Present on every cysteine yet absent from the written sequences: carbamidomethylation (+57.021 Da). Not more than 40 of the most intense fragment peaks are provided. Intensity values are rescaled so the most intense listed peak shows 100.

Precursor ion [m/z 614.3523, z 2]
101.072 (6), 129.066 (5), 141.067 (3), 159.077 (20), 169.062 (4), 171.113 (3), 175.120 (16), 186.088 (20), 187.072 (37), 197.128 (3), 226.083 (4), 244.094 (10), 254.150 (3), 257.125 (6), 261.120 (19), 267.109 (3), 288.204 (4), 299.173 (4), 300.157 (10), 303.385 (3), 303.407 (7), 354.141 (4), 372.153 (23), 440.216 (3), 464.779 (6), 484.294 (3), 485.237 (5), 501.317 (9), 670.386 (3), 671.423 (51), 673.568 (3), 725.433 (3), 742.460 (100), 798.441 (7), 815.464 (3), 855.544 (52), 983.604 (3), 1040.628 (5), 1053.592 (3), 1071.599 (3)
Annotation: [(175.12, "y_1"), (815.46, "y_7"), (464.78, "y_8^2"), (171.11, "b_2"), (300.16, "b_3"), (1053.59, "b_10"), (670.39, "y_5-17"), (798.44, "y_7-17")]
Candidate: LGEIGAWLGRR
How sure: fairly confident
PTMs: none; Elemental formula: C55H90N18O14; Monoisotopic mass: 1226.6884 Da; Explained intensity: 11%; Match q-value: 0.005; Observed mass: 1226.690 Da; Order not shown by the fragments: L1-G2, G5-R10

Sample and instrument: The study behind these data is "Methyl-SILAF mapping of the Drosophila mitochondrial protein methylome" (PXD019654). The biological material was derived from Drosophila melanogaster. The protease here was trypsin. Precursors were fragmented using HCD.